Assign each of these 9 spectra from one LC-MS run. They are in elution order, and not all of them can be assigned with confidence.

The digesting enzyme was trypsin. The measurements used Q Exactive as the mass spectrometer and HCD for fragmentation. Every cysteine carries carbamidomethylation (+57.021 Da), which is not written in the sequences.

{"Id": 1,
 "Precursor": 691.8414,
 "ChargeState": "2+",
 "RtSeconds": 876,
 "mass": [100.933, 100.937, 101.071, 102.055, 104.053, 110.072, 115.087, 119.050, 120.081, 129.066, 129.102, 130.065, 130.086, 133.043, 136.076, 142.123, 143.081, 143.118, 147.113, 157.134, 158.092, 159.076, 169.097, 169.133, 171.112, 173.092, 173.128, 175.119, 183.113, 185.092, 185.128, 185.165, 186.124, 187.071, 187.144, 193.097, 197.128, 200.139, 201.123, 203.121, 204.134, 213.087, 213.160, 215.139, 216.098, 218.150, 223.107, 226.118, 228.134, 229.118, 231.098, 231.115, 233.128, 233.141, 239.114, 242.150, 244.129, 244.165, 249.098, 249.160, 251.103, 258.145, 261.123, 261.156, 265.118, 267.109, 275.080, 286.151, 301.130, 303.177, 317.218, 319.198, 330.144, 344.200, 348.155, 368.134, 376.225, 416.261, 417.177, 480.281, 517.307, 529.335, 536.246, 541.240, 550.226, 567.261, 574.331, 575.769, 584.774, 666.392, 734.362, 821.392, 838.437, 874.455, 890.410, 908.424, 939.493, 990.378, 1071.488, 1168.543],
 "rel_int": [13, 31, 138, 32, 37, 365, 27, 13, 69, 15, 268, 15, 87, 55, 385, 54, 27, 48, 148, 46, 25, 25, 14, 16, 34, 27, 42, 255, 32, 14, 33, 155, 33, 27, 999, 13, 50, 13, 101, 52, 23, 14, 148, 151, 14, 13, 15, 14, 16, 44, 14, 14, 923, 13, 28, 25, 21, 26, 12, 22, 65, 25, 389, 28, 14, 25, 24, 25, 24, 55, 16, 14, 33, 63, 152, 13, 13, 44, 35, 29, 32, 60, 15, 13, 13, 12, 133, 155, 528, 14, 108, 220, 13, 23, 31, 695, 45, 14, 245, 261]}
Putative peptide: TIPYSSCGTIQR [0.99]
Share of listed intensity explained: 69%
Measured neutral mass: 1381.668 Da
Marked peaks: 101.071: Imm-Q, 133.043: Imm-C(cam), 136.076: Imm-Y, 158.092: y1-NH3, 159.076: internal-GT, 175.119: y1, 187.144: a2, 197.128: b2-H2O, 215.139: b2, 223.107: internal-YS-CO, 233.128: internal-PY-CO, 242.150: internal-IQ, 251.103: internal-YS, 261.123: internal-PY, 286.151: y2-NH3, 303.177: y2, 330.144: internal-PYS-H2O, 348.155: internal-PYS, 416.261: y3, 517.307: y4, 536.246: y9++, 574.331: y5, 575.769: y10-H2O++, 584.774: y10++, 734.362: y6, 821.392: y7, 890.410: y8-H2O, 908.424: y8, 1071.488: y9, 1168.543: y10

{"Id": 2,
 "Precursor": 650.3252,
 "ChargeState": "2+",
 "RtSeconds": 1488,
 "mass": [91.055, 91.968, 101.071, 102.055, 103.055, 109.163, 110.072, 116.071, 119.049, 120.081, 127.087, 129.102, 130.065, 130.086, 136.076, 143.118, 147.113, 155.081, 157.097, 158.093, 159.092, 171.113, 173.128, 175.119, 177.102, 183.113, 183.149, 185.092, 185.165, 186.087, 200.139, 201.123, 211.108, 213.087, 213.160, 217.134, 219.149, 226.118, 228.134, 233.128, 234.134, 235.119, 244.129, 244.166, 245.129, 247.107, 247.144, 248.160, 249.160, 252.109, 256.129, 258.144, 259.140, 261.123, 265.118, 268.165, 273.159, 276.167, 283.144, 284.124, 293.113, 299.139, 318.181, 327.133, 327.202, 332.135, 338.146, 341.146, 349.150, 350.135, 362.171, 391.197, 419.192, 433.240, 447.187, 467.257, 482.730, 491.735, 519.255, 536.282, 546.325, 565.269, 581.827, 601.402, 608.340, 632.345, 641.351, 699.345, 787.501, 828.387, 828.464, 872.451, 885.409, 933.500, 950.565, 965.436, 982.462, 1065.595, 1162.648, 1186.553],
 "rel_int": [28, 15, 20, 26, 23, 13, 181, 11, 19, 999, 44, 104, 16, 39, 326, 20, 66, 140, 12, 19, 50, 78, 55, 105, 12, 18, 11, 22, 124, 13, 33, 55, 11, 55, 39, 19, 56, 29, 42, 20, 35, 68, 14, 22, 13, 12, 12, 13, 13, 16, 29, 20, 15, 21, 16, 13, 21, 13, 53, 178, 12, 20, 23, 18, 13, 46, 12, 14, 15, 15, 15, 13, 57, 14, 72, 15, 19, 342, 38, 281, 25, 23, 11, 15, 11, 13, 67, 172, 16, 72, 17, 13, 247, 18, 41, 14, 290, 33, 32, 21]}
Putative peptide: LGFPGEYPYTR [0.99]
Share of listed intensity explained: 64%
Measured neutral mass: 1298.636 Da
Marked peaks: 102.055: Imm-E, 120.081: Imm-F, 127.087: internal-PG-CO, 136.076: Imm-Y, 143.118: a2, 155.081: internal-PG, 158.093: y1-NH3, 171.113: b2, 175.119: y1, 217.134: internal-FP-CO, 233.128: internal-YP-CO, 245.129: internal-FP, 247.107: internal-YT-H2O, 259.140: y2-NH3, 261.123: internal-YP, 265.118: internal-YT, 276.167: y2, 284.124: internal-PGE, 293.113: internal-EY, 318.181: b3, 350.135: internal-GEY, 362.171: internal-PYT, 447.187: internal-PGEY, 482.730: y8-H2O++, 491.735: y8++, 519.255: y4-NH3, 536.282: y4, 565.269: y9++, 699.345: y5, 828.387: y6, 885.409: y7, 965.436: y8-NH3, 982.462: y8, 1186.553: y10

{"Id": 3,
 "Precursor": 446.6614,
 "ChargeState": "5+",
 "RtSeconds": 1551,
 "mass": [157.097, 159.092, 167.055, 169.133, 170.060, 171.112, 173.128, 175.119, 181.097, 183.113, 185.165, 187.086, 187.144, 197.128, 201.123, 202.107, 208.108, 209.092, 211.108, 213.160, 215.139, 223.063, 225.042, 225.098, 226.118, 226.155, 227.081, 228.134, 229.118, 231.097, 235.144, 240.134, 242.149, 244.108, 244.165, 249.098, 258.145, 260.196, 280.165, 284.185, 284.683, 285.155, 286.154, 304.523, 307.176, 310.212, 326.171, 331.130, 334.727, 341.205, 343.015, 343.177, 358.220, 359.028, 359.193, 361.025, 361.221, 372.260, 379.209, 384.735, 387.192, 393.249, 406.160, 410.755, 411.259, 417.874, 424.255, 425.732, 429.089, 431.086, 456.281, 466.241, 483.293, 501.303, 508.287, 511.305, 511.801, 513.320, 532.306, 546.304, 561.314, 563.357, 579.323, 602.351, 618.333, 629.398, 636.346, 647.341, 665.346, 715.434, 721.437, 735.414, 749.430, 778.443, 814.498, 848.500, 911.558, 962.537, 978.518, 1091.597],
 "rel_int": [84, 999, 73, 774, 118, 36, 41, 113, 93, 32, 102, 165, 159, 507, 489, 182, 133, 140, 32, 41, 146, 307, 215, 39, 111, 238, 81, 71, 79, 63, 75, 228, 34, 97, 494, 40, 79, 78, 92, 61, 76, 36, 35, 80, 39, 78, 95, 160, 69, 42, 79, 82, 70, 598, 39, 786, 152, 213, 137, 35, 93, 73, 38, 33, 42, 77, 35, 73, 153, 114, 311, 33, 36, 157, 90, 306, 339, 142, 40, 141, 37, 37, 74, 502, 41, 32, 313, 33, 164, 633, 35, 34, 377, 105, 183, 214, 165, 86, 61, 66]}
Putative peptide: unassigned
Measured neutral mass: 2228.271 Da

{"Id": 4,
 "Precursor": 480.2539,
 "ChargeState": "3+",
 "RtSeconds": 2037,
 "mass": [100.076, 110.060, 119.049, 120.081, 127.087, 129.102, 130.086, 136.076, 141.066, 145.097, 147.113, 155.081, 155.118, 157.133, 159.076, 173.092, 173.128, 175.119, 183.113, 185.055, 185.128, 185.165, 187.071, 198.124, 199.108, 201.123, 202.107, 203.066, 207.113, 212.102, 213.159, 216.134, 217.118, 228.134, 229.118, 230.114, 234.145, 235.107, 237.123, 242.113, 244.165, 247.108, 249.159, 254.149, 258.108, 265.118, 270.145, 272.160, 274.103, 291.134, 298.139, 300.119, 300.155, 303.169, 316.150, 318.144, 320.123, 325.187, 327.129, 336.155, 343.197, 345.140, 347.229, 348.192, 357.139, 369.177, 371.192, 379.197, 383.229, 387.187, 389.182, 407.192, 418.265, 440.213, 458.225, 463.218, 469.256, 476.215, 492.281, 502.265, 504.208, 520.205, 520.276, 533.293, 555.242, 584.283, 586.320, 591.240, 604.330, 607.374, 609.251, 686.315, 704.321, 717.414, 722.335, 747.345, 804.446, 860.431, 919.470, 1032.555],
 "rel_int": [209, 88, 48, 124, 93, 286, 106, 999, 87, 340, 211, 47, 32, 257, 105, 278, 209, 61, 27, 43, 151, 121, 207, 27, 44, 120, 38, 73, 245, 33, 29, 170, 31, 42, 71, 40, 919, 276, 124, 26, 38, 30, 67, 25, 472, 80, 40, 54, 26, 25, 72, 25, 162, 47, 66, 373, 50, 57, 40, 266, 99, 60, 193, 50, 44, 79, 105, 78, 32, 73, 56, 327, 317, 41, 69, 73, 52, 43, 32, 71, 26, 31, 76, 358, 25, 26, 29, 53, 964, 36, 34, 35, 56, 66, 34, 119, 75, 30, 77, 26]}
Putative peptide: ATYAIDAISDAISK [0.99]
Share of listed intensity explained: 65%
Measured neutral mass: 1437.740 Da
Marked peaks: 129.102: y1-H2O, 130.086: y1-NH3, 136.076: Imm-Y, 145.097: a2, 147.113: y1, 155.081: b2-H2O, 157.133: internal-AI-CO, 159.076: internal-DA-CO, 173.092: b2, 185.055: internal-SD-H2O, 185.128: internal-AI, 187.071: internal-DA, 201.123: y4-NH3++, 203.066: internal-SD, 207.113: internal-YA-CO, 216.134: y2-H2O, 217.118: y2-NH3, 229.118: internal-ID, 234.145: y2, 235.107: internal-YA, 237.123: internal-TY-CO, 247.108: internal-TY-H2O, 254.149: internal-AIS-H2O, 265.118: internal-TY, 272.160: internal-AIS, 274.103: internal-SDA, 298.139: internal-ISD-H2O, 300.155: internal-AID, 316.150: internal-ISD, 318.144: b3-H2O, 336.155: b3, 347.229: y3, 348.192: internal-YAI, 371.192: internal-AIDA, 379.197: a4, 387.187: internal-DAIS, 389.182: b4-H2O, 407.192: b4, 418.265: y4, 463.218: internal-YAID, 492.281: a5, 502.265: b5-H2O, 520.276: b5, 533.293: y5, 804.446: y8, 919.470: y9, 1032.555: y10

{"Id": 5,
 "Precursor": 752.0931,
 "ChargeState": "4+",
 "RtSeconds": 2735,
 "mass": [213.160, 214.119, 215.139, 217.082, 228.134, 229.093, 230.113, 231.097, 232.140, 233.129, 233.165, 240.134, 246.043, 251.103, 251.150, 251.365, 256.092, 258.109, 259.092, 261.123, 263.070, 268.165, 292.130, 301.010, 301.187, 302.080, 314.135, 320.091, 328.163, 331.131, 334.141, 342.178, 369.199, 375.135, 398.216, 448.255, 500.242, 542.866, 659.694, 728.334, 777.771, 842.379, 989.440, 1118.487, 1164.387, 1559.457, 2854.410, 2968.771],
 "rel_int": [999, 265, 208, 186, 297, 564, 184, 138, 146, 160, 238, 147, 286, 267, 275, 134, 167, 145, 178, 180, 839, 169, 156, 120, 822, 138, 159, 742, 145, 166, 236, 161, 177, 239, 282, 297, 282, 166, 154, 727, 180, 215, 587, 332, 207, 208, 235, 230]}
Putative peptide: DM(+15.99)GMTTEELNNVVVSLHEFNPMMGHR picked at isotope +1 [0.80]
Measured neutral mass: 3004.343 Da (M+1 peak)
Marked peaks: 256.092: b3-CH4SO, 263.070: b2, 302.080: b3-H2O, 320.091: b3, 328.163: internal-NNV, 334.141: internal-MTT, 342.178: internal-LNN, 369.199: y3, 500.242: y4, 728.334: y6, 842.379: y7, 989.440: y8, 1118.487: y9

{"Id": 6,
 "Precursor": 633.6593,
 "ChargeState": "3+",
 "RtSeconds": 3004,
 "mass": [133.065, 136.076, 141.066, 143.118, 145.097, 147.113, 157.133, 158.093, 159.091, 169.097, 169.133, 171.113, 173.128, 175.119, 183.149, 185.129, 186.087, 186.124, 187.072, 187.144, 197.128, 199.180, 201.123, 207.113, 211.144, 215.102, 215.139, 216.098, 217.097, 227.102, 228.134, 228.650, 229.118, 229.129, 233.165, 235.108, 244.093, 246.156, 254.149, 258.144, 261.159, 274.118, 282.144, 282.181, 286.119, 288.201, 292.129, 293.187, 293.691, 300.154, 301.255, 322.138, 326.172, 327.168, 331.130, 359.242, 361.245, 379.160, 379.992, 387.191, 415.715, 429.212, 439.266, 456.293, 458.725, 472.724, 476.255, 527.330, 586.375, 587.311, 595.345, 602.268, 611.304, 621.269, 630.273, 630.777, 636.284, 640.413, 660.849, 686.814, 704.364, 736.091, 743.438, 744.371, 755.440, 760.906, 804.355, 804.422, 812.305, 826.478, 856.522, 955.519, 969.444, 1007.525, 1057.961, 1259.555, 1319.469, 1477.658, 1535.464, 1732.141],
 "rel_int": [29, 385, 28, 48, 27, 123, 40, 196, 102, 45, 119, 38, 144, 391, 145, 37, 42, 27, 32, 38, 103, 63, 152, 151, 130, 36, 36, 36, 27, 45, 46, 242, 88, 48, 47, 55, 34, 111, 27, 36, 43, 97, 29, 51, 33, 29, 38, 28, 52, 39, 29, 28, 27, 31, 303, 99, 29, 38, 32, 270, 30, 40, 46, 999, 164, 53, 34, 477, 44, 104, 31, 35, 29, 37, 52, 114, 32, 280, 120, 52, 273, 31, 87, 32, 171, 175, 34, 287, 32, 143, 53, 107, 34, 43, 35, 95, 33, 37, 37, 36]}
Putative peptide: GSFSLSFPVEADLAPIAR with a sodium ion in place of a proton (+21.982 Da); the site is not settled [0.90]
Measured neutral mass: 1897.956 Da
Marked peaks: 157.133: internal-LA-CO, 158.093: y1-NH3, 169.097: internal-AP, 169.133: internal-PV-CO, 173.128: internal-SL-CO, 175.119: y1, 183.149: internal-PI-CO, 185.129: internal-LA, 187.072: internal-AD, 197.128: internal-PV, 201.123: internal-SL, 207.113: internal-SF-CO, 211.144: internal-PI, 217.097: internal-SF-H2O, 228.650: y4++, 229.118: internal-DL, 229.129: y2-NH3, 235.108: internal-SF, 246.156: y2, 274.118: b3-H2O, 282.181: internal-LAP, 292.129: b3, 300.154: internal-ADL, 322.138: internal-SFS, 359.242: y3, 379.160: b4, 439.266: y4-NH3, 456.293: y4, 527.330: y5, 587.311: y11++, 640.413: y6, 660.849: y12++, 704.364: y13++, 755.440: y7, 760.906: y14++, 804.422: y15++, 826.478: y8, 1259.555: b12

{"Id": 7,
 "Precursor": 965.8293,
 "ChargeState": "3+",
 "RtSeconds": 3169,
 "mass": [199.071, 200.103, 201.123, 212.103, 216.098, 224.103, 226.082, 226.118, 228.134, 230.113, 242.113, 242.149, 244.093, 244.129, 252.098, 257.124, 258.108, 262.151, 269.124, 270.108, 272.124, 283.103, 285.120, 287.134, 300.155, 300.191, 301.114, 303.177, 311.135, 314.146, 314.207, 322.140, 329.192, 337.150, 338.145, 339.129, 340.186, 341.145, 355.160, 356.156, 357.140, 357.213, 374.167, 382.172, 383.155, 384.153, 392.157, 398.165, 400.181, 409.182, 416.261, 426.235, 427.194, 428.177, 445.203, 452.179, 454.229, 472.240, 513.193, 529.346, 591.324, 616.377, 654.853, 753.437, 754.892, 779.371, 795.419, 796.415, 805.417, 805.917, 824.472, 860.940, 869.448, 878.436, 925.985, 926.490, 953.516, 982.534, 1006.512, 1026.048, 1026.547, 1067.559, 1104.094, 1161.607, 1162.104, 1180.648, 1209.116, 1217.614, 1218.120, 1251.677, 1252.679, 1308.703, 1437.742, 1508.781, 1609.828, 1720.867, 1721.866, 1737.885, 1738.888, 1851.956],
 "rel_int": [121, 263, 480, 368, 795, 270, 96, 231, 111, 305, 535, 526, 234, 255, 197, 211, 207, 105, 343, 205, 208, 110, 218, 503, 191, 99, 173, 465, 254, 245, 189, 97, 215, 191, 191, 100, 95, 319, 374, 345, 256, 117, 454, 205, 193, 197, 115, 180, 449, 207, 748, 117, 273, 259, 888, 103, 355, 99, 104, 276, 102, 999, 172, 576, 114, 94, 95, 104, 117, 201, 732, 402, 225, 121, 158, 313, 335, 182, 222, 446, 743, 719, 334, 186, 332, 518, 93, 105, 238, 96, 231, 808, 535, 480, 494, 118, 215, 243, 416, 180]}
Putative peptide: ASSNAQDGISLIQTAEGALNEAHSILQR picked at isotope +1 [0.90]
Share of listed intensity explained: 48%
Measured neutral mass: 2894.466 Da (M+1 peak)
Marked peaks: 242.149: internal-GAL, 258.108: internal-AEG, 301.114: internal-QDG, 303.177: y2, 314.146: internal-NAQ, 314.207: internal-ISL, 338.145: internal-EAH, 416.261: y3, 529.346: y4, 616.377: y5, 654.853: y12++, 753.437: y6, 754.892: y14++, 796.415: y15-H2O++, 805.417: y15++, 805.917: y15++ M+1, 824.472: y7, 860.940: y16-NH3++, 869.448: y16++, 925.985: y17++, 926.490: y17++ M+1, 953.516: y8, 982.534: y18++, 1026.048: y19++, 1026.547: y19++ M+1, 1067.559: y9, 1180.648: y10, 1251.677: y11, 1252.679: y11 M+1, 1308.703: y12, 1437.742: y13, 1508.781: y14, 1609.828: y15, 1720.867: y16-NH3, 1721.866: y16-NH3 M+1, 1737.885: y16, 1738.888: y16 M+1

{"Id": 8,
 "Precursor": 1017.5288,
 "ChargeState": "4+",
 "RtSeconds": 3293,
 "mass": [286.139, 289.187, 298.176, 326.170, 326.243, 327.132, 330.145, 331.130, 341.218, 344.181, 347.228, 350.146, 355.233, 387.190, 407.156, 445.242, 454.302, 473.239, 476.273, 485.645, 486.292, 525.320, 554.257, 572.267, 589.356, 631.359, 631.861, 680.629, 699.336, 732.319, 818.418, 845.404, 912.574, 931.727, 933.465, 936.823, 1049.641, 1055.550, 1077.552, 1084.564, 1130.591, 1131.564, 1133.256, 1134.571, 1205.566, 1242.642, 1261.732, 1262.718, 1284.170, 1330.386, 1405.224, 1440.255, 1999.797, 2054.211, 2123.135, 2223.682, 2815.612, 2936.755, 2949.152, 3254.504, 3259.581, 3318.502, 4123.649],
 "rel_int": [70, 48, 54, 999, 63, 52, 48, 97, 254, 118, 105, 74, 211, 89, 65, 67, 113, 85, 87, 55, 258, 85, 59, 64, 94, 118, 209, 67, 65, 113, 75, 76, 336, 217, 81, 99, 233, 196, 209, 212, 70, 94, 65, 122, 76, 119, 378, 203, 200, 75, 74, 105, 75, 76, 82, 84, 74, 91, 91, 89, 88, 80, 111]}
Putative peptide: TEIPEVFSGDIAGAIGLKN(+0.98)TTTGDSLTDPDHPLILESLK picked at isotope +1 [0.50]; TEIPEVFSGDIAGAIGLKNTTTGDSLTDPDHPLILESLK picked at isotope +2 [0.10]
The 1 Da shift has two readings: isotope or deamidation.
Measured neutral mass: 4066.086 Da (M+1 peak)
Marked peaks for the first candidate: 286.139: internal-GDI, 326.170: b3-H2O, 344.181: b3, 347.228: y3, 350.146: internal-PDH, 355.233: internal-AIGL, 407.156: internal-FSGD, 473.239: internal-PEVF, 476.273: y4, 525.320: y9++, 589.356: y5, 631.359: y11++, 631.861: y11++ M+1, 912.574: y8, 1049.641: y9, 1133.256: y33+++, 1134.571: y21++, 1261.732: y11

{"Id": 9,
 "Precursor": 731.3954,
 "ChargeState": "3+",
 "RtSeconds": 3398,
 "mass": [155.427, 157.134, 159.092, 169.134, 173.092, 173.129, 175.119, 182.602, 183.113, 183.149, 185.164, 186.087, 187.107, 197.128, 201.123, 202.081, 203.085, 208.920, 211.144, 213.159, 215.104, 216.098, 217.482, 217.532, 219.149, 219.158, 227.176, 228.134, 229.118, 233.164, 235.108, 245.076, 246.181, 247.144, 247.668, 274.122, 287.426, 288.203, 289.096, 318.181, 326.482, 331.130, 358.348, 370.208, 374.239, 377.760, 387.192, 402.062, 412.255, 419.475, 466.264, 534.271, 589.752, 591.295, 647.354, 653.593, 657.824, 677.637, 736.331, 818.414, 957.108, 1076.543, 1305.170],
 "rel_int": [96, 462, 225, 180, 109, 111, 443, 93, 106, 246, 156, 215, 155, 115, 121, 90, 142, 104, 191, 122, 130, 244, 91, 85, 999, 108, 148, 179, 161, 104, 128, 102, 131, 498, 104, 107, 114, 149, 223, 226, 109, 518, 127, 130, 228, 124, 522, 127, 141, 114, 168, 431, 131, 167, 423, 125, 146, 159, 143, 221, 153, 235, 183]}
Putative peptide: VFAMAANLIAIDSQVLCGAVK picked at isotope +1 [0.90]
Share of listed intensity explained: 35%
Measured neutral mass: 2191.164 Da (M+1 peak)
Marked peaks: 219.149: a2, 228.134: internal-GAV, 246.181: y2, 247.144: b2, 274.122: internal-AMA, 289.096: internal-CGA, 318.181: b3, 370.208: internal-AANL, 374.239: y4, 412.255: internal-ANLI, 534.271: y5, 591.295: b6, 647.354: y6, 818.414: b8, 1076.543: y10